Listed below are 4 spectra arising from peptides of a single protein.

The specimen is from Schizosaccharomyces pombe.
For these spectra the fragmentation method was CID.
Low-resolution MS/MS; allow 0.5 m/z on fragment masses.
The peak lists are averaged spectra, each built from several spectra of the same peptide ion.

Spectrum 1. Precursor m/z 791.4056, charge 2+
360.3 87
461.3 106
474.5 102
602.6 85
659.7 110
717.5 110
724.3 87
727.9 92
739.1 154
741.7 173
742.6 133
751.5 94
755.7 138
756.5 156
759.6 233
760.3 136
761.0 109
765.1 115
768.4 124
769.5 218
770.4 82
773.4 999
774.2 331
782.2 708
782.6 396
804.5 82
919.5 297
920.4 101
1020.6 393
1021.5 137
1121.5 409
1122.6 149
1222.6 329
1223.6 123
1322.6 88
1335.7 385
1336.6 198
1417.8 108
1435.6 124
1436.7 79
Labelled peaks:
474.5 y4
717.5 y6
804.5 y7
919.5 y8
1020.6 y9
1121.5 y10
1222.6 y11
1335.7 y12
360.3 b3
461.3 b4
1322.6 b12
1435.6 b13
760.3 b7-H2O
782.2 parent-H2O++
920.4 y8 isotope
1021.5 y9 isotope
1122.6 y10 isotope
1223.6 y11 isotope
1336.6 y12 isotope
1436.7 b13 isotope
Best hit: VM(ox)LTTTDSDQTLIK
Estimated confidence: confident, 99%
Other possibilities: none

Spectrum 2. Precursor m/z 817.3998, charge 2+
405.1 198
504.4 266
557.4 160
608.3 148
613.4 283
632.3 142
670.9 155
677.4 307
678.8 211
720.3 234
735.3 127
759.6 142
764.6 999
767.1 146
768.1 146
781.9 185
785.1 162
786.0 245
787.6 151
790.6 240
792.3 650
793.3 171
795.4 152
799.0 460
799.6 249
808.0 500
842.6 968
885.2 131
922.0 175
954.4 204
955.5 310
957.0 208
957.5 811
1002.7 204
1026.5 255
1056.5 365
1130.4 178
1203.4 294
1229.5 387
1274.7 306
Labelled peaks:
405.1 y3
504.4 y4
632.3 y5
842.6 y7
957.5 y8
1056.5 y9
1203.4 y10
1274.7 y11
677.4 b6
792.3 b7
1002.7 b9
1130.4 b10
1229.5 b11
808.0 parent-H2O++
793.3 b7 isotope
Best hit: VLM(ox)AM(ox)VDPLQVDDR
Estimated confidence: confident, 99%
Other possibilities: none

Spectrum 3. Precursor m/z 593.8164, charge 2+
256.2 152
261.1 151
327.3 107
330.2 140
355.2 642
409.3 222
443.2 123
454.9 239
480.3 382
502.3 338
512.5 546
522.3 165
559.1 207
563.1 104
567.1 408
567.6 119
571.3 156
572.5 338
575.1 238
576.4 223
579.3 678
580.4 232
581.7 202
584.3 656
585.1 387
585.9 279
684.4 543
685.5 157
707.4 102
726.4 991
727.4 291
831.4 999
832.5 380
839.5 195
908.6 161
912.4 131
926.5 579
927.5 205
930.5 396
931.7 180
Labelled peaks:
409.3 y3
480.3 y4
579.3 y5
726.4 y6
839.5 y7
926.5 y8
512.5 y9++
261.1 b2
707.4 b6
454.9 y8-H2O++
330.2 b3-H2O
443.2 b4-H2O
580.4 y5 isotope
727.4 y6 isotope
927.5 y8 isotope
Best hit: YPSLFVASFR
Estimated confidence: confident, 99%
Other possibilities: none

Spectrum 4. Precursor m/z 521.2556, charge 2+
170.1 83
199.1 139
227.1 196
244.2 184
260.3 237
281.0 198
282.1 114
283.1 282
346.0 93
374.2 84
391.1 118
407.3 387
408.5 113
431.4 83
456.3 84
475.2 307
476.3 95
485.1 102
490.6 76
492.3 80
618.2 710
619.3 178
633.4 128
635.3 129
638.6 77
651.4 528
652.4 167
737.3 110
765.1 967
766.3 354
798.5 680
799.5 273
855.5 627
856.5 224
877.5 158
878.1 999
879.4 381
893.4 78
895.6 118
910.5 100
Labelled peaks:
260.3 y2
407.3 y3
651.4 y5
798.5 y6
855.5 y7
244.2 b2
635.3 b5
895.6 b7
633.4 y5-H2O
877.5 b7-H2O
492.3 a4
652.4 y5 isotope
799.5 y6 isotope
856.5 y7 isotope
Best hit: WGFEDFLK
Estimated confidence: confident, 99%
Other possibilities: none

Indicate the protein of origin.
DNA-directed RNA polymerase III subunit RPC2 (rpc2, Q10233).

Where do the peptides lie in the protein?
VLMAMVDPLQVDDR (367-380), YPSLFVASFR (580-589), WGFEDFLK (648-655), VMLTTTDSDQTLIK (900-913).

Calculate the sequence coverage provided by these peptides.
The peptides cover 46 of the 1165 residues, i.e. 4%.